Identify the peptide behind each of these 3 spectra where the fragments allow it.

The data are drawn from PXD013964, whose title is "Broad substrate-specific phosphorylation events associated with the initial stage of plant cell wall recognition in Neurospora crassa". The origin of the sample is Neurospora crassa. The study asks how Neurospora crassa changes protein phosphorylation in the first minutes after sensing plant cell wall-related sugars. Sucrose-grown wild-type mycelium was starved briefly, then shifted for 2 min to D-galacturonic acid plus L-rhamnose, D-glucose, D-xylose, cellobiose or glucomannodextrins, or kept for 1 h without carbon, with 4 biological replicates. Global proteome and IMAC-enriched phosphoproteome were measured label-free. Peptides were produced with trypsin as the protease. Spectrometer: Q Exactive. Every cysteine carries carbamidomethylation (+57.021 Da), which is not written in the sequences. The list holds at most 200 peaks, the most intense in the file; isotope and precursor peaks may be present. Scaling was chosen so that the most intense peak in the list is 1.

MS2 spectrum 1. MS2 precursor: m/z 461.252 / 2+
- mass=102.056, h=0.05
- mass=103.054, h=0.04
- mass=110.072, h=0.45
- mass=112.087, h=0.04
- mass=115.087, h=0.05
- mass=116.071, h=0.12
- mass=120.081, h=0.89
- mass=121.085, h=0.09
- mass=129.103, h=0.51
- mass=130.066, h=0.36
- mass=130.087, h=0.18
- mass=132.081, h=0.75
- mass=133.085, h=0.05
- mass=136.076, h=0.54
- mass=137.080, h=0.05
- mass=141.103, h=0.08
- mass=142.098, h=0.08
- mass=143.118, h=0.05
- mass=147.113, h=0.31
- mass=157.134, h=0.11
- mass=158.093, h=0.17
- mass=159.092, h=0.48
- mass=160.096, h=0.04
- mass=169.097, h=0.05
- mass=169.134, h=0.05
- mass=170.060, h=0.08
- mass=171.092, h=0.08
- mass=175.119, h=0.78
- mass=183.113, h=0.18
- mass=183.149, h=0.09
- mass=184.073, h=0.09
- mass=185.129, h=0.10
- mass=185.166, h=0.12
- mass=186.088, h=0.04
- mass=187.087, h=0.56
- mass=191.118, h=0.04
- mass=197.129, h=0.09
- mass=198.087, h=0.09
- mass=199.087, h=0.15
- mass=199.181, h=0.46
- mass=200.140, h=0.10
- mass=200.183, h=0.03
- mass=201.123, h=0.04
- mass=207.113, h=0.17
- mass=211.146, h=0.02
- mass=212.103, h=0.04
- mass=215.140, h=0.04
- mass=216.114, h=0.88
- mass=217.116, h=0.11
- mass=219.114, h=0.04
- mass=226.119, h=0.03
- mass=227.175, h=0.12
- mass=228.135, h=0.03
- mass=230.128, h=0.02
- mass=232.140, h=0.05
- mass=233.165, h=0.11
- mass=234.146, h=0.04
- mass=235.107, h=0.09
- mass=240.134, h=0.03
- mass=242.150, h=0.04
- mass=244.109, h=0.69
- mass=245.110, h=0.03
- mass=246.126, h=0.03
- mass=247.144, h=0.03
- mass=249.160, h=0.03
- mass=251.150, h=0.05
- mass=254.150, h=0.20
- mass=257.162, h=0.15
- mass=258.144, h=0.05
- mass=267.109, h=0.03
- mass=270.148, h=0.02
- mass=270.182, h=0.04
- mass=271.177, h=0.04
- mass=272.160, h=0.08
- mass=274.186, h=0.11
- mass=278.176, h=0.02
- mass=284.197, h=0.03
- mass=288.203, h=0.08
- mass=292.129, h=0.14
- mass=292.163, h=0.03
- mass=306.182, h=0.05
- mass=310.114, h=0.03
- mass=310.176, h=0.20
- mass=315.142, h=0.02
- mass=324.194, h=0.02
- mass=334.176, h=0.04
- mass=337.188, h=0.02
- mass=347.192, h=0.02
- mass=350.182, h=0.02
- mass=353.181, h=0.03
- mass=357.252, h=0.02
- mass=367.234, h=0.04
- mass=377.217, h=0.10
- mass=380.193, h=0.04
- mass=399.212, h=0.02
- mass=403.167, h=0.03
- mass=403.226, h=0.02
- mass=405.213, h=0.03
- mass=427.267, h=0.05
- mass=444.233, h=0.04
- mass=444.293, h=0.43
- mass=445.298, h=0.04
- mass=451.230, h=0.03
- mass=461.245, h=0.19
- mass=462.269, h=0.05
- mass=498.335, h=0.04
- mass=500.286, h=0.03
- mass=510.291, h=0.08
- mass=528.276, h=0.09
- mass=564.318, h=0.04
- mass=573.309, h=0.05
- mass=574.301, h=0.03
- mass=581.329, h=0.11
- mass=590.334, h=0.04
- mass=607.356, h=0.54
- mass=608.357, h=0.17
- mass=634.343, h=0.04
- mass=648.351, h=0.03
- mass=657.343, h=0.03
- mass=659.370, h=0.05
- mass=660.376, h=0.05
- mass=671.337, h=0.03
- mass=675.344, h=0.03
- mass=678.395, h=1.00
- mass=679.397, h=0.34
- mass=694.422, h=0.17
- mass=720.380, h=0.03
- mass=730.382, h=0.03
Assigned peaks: y1 175.119, y2 274.186, y4 444.293, y5 607.356, y6 678.395, b2 244.109, b3 315.142, y1-NH3 158.093, y2-NH3 257.162, y4-NH3 427.267, y5-NH3 590.334, a2 216.114, internal-GLV 270.182, internal-AYG 292.129, internal-YGL 334.176, internal-AYGL 405.213, imm. R-NH3 112.087, imm. Y 136.076, imm. W 159.092, imm. Y iso1 137.080, imm. W iso1 160.096, a2 iso1 217.116, b2 iso1 245.110, y4 iso1 445.298, y5 iso1 608.357, y6 iso1 679.397
First choice: GWAYGLVR, very high
Mods: none
Measured neutral mass: 920.489 Da
Order not fixed by the main ion series: G1-W2, G5-L6

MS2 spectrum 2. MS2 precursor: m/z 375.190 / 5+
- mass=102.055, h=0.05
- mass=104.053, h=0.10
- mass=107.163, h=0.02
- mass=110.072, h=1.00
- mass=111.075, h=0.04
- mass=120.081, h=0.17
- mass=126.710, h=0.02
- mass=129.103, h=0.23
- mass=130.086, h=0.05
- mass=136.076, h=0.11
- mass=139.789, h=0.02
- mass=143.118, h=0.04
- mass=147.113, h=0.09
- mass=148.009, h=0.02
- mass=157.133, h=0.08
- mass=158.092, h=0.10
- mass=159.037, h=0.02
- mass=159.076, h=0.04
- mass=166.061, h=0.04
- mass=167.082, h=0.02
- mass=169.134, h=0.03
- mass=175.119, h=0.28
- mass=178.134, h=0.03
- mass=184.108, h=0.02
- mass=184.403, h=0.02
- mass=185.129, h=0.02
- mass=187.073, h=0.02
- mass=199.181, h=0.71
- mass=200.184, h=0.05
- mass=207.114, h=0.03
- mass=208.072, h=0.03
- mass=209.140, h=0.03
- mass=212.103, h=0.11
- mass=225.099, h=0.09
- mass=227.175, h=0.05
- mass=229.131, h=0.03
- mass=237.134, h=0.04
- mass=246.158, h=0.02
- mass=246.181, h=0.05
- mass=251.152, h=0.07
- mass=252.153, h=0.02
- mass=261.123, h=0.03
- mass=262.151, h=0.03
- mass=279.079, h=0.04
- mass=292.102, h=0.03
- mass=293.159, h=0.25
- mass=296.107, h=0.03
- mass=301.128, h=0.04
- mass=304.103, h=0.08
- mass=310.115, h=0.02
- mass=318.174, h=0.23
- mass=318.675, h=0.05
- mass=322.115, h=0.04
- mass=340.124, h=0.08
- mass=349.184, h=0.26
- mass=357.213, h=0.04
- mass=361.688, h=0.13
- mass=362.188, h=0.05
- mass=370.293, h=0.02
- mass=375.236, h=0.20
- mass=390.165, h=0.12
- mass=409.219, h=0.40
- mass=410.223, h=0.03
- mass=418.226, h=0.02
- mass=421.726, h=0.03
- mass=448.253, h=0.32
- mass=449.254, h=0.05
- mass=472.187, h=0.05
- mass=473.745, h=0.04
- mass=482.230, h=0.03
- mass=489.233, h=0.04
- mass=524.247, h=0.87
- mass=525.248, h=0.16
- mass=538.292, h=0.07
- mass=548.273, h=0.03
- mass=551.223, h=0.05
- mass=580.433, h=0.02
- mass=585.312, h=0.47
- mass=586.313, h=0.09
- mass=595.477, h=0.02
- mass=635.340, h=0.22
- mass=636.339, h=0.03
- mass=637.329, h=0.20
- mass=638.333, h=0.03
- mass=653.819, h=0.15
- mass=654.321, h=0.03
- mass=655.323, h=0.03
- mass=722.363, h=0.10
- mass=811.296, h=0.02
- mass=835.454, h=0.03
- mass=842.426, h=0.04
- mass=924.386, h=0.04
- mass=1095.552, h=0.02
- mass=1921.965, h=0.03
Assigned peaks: y1 175.119, y2 262.151, y3 349.184, y4 448.253, y5 585.312, y5++ 293.159, y6 722.363, y6++ 361.688, y7 835.454, y7++ 418.226, y9++ 548.273, y11++ 653.819, b2 227.175, y1-NH3 158.092, y7-H2O++ 409.219, y8-H2O++ 473.745, a2 199.181, internal-PN-CO 184.108, internal-HV-CO 209.140, internal-PN 212.103, internal-SH 225.099, internal-HV 237.134, internal-LH 251.152, internal-DSH-H2O 322.115, internal-DSH 340.124, internal-PNME 472.187, imm. E 102.055, imm. M 104.053, imm. H 110.072, imm. H iso1 111.075, a2 iso1 200.184, internal-LH iso1 252.153, y6++ iso1 362.188, y4 iso1 449.254, y5 iso1 586.313, y11++ iso1 654.321
First choice: LIDSHPNMELHHVSSR, very high
Mods: none
Measured neutral mass: 1870.914 Da
Order not fixed by the main ion series: D3-H5, P6-N7, M8-E9

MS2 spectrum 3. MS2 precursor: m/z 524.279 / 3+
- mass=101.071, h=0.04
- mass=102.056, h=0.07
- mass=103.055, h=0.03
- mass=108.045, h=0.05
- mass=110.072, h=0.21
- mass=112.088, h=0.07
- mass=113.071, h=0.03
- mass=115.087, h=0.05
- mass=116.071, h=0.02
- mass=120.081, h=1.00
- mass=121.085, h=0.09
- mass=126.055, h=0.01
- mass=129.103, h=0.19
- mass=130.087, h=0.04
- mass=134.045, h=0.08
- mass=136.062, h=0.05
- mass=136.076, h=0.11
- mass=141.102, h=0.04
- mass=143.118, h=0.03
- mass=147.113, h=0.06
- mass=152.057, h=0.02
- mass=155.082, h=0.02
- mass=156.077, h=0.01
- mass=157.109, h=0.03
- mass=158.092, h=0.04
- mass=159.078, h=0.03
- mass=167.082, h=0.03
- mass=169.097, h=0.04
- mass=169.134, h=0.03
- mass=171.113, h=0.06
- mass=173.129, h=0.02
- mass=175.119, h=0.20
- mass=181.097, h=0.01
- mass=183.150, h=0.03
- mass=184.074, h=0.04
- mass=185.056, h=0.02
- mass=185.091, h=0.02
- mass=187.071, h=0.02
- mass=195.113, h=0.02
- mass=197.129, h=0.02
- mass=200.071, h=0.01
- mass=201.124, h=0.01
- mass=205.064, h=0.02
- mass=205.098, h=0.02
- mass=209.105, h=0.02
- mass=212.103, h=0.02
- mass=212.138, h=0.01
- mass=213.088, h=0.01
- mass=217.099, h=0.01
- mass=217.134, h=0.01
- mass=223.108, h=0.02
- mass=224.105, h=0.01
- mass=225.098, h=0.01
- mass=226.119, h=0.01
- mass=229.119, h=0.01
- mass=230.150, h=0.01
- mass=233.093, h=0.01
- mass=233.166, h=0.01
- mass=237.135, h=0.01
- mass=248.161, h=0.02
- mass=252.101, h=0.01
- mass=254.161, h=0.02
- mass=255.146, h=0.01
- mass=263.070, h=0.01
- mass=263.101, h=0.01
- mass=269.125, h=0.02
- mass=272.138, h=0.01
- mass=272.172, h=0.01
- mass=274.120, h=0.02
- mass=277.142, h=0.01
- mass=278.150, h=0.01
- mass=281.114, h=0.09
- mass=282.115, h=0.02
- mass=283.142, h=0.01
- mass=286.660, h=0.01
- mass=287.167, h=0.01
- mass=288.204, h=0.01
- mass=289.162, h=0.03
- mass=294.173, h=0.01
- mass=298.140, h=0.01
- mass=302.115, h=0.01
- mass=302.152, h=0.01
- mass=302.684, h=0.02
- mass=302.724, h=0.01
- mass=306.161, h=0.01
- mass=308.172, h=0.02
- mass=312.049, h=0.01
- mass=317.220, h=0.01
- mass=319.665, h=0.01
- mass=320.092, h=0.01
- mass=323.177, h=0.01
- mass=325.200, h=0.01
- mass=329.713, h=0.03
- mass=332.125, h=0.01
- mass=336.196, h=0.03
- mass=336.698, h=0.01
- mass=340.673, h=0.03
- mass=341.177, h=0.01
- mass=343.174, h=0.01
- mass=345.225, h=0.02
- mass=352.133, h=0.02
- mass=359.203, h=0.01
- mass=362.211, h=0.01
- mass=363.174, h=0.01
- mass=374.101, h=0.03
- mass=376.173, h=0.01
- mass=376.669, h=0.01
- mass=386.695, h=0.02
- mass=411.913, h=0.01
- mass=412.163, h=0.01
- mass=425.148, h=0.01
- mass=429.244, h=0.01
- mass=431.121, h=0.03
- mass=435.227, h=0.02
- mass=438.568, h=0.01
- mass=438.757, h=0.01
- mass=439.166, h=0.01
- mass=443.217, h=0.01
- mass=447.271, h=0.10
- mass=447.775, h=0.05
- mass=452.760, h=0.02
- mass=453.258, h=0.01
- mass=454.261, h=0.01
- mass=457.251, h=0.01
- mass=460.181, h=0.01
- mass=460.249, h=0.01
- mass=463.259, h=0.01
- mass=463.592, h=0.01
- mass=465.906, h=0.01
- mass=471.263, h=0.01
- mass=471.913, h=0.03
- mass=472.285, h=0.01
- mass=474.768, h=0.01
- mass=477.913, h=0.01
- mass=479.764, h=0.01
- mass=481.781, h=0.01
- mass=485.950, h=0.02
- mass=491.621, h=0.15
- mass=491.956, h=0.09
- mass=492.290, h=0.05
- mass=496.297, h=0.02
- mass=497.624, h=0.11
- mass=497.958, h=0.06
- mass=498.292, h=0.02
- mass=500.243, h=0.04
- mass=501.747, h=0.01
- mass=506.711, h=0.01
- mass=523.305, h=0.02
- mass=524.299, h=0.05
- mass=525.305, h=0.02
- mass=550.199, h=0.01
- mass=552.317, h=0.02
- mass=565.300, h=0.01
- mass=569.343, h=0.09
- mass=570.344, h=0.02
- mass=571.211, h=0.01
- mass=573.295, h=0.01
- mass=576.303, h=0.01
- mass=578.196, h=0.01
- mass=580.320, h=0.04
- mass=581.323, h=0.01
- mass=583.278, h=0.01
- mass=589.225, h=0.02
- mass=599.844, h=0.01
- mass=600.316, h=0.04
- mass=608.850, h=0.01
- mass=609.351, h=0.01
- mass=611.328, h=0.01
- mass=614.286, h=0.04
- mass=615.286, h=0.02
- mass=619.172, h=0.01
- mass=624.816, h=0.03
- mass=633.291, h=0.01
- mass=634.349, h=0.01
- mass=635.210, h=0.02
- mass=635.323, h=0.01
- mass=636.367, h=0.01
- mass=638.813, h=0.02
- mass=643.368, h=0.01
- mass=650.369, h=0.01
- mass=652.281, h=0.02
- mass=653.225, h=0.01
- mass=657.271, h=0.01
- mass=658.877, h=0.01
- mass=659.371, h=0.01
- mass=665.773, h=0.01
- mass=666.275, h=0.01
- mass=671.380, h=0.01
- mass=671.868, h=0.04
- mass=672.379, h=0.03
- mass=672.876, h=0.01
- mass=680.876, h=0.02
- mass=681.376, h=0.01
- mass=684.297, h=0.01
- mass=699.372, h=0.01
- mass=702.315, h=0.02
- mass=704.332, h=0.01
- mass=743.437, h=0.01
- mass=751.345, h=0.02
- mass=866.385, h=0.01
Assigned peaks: y1 175.119, y2 288.204, y4 472.285, y5 569.343, y8++ 447.271, y11+++ 438.568, b2 171.113, b9++ 501.747, y1-H2O 157.109, y1-NH3 158.092, y5-NH3 552.317, y8-NH3++ 438.757, y9-H3PO4++ 481.781, y10-NH3++ 600.316, b6-H3PO4 580.320, b9-H3PO4++ 452.760, a2 143.118, a3 230.150, parent-H3PO4+++ 491.621, imm. R-NH3 112.088, y8++ iso1 447.775, b9-H3PO4++ iso1 453.258, parent-H3PO4+++ iso1 491.956, parent-H3PO4+++ iso2 492.290, y5 iso1 570.344, b6-H3PO4 iso1 581.323
First choice: LGSPRS[Phospho]PARPPSLR, low or LGS[Phospho]PRSPARPPSLR, low
Measured neutral mass: 1569.815 Da